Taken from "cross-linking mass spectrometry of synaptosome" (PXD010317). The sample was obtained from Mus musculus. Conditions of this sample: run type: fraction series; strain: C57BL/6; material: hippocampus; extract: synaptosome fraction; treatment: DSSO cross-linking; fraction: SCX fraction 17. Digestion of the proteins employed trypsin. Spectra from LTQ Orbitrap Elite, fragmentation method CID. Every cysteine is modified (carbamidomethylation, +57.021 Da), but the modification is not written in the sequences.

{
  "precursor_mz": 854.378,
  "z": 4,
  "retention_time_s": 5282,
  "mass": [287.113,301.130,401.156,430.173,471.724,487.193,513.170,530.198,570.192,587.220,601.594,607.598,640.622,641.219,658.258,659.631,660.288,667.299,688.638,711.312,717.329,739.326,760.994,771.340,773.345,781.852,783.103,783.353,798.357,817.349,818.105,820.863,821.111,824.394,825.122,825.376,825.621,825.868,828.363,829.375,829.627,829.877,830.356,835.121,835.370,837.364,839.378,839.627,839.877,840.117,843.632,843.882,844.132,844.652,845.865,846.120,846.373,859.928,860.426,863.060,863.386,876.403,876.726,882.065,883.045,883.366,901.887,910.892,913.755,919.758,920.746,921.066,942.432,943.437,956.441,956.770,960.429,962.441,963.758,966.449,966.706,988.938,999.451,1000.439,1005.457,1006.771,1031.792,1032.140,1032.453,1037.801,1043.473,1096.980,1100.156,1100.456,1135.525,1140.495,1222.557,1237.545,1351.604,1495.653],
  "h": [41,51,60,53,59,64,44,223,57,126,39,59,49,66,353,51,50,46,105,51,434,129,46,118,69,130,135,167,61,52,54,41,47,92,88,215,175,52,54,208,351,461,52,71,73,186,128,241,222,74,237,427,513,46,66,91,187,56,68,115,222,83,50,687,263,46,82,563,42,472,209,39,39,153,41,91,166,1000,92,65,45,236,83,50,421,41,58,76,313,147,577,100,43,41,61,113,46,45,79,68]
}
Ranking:
1) [Carbamyl]-GWNEGALGGHLSESGVEEEPQHESGQHQTER: likely, 70%
Assigned peaks: {"y8": 942.432, "y8^2": 471.724, "y12^2": 717.329, "y13^2": 781.852, "y14^2": 846.373, "y15^2": 910.892, "y15^3": 607.598, "y16^2": 960.429, "y16^3": 640.622, "y17^2": 988.938, "y17^3": 659.631, "y18^2": 1032.453, "y18^3": 688.638, "y19^2": 1096.980, "y20^2": 1140.495, "y21^3": 798.357, "y23^3": 863.060, "y24^3": 882.065, "y25^3": 919.758, "y26^3": 943.437, "y27^3": 962.441, "y28^3": 1005.457, "y29^3": 1043.473, "y30^4": 829.375, "b2": 287.113, "b3": 401.156, "b4": 530.198, "b5": 587.220, "b6": 658.258, "b7": 771.340, "b8": 828.363, "b11": 1135.525, "b12": 1222.557, "b13": 1351.604, "b15": 1495.653, "y11-NH3^2": 660.288, "y13-NH3^2": 773.345, "y14-H2O^2": 837.364, "y15-H2O^2": 901.887, "b4-NH3": 513.170, "b5-NH3": 570.192, "b13-H2O^2": 667.299, "b14-NH3^2": 711.312, "b15-H2O^2": 739.326, "internal WN": 301.130, "internal WNE": 430.173, "internal WNEG": 487.193, "y30^4 isotope": 829.627, "y30^4 2nd isotope": 829.877}